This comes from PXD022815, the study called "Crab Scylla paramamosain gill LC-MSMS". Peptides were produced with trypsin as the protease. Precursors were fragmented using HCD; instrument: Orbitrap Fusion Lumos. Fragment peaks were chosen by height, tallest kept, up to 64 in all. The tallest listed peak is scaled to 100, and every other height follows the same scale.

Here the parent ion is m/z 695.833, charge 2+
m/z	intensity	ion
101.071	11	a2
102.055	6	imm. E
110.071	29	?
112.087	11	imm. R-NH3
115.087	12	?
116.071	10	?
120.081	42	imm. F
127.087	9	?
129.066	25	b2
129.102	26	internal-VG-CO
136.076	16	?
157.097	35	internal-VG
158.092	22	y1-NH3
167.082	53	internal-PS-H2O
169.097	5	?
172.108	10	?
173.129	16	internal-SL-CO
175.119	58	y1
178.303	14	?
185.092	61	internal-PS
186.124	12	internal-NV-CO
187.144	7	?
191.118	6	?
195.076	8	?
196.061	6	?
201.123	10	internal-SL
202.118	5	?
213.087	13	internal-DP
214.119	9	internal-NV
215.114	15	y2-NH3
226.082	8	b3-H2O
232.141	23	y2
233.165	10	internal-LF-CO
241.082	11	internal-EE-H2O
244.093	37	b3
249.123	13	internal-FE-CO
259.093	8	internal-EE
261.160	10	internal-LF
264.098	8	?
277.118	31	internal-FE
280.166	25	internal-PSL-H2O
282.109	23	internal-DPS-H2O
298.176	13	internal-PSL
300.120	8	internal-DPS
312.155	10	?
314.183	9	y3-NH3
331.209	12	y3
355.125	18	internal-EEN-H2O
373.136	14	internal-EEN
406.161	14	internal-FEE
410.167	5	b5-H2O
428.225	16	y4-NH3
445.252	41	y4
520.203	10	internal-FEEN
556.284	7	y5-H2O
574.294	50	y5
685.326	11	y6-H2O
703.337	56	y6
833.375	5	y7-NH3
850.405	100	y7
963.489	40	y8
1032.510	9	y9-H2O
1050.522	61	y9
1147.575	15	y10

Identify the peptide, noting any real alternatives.
AGDPSLFEENVGR - 99%

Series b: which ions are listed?
b2 and b3.

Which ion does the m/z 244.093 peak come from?
The peak at m/z 244.093 is the ion b3, which here means the first 3 residues (AGD), charge 1+.

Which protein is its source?
BRO1 domain-containing protein (O3P69_010403, A0AAW0TT00), residues 293 to 305.

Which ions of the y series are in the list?
y1, y2, y3, y4, y5, y6, y7, y8, y9 and y10.